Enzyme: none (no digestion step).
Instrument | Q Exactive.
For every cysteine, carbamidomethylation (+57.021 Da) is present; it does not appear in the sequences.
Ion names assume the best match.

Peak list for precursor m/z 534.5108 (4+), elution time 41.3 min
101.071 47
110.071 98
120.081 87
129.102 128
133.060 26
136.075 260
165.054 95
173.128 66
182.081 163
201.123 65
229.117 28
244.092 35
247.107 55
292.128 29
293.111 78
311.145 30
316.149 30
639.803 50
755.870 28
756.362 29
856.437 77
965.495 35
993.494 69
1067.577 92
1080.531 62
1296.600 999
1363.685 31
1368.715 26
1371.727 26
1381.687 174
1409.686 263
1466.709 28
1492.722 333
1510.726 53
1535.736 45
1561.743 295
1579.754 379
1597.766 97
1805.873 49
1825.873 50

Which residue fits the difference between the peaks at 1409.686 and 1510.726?
The gap amounts to 101.040; the matching residue is threonine (T) at residue mass 101.048.

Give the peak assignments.
101.07 imm Q; 110.07 imm H; 120.08 imm F; 136.08 imm Y; 173.13 int. SL-28; 182.08 y1; 201.12 int. SL; 229.12 int. DI; 244.09 int. DQ; 292.13 y2-18; 293.11 y2-17; 316.15 int. SLD; 639.80 b11-18^2+; 755.87 b13^2+; 856.44 b7; 965.50 a8; 993.49 b8; 1080.53 b9; 1296.60 b11; 1381.69 a12; 1409.69 b12; 1492.72 b13-18; 1510.73 b13; 1579.75 b14-18; 1597.77 b14; 1825.87 b16

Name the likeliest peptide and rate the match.
LRFQSSHHSTDITSLDQY, 99%

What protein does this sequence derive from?
Endoplasmin (Hsp90b1, P08113), residues 510 to 527.

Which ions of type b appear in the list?
b7, b8, b9, b11, b12, b13, b14 and b16.

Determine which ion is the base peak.
m/z 1296.600 is assigned as b11, that is, the first 11 residues (LRFQSSHHSTD), charge 1+.

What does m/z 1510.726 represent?
m/z 1510.726 corresponds to b13, i.e. the first 13 residues (LRFQSSHHSTDIT), charge 1+.